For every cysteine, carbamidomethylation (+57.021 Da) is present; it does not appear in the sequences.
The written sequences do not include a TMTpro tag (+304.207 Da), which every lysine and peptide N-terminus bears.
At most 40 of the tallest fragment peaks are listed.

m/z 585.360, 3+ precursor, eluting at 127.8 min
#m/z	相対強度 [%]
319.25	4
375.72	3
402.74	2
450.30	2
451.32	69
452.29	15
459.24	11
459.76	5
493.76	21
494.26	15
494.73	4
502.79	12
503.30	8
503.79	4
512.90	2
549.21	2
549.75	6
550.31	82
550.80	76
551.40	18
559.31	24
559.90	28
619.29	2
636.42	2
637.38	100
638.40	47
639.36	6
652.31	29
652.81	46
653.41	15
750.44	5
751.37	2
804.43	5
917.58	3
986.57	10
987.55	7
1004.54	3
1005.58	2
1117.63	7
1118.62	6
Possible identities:
  GITIDISLWK | 99%
Formula: C70[13C]14H138N14[15N]4O21
Cleavages seen: 5 of 9
Measured neutral mass: 1753.058 Da
Annotated peaks:
y2^2: 319.25
y3^2: 375.72
b5^2: 402.74
b6-H2O^2: 450.30
y1: 451.32
y1+i: 452.29
b6^2: 459.24
b7-H2O^2: 493.76
b7^2: 502.79
b8-H2O^2: 550.31
b8^2: 559.31
y2-H2O: 619.29
y2: 637.38
y2+i: 638.40
b9^2: 652.81
y3: 750.44
y3+i: 751.37
b5: 804.43
b6: 917.58
b7-H2O: 986.57
b7-H2O+i: 987.55
b7: 1004.54
b7+i: 1005.58
b8: 1117.63

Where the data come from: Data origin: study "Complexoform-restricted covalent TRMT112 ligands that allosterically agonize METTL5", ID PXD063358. Sample from Homo sapiens. Experimental condition: strain: Ramos; material: cells; extract: streptavidin enrichment of probe-labelled proteins (protein-directed ABPP); method: TMT multiplex, MS3, Orbitrap; multiplexed conditions: DMSO or competitors FWG-1A, FWG-1B, FWG-2A, FWG-2B (50 µM, 3 h) followed by alkyne probes FWG-3A, FWG-3B, FWG-4A, FWG-4B (10 µM, 1 h); fraction: 10. Proteolytic enzyme: trypsin. Precursors were fragmented using CID. Expect fragment mass errors of up to 0.5 m/z.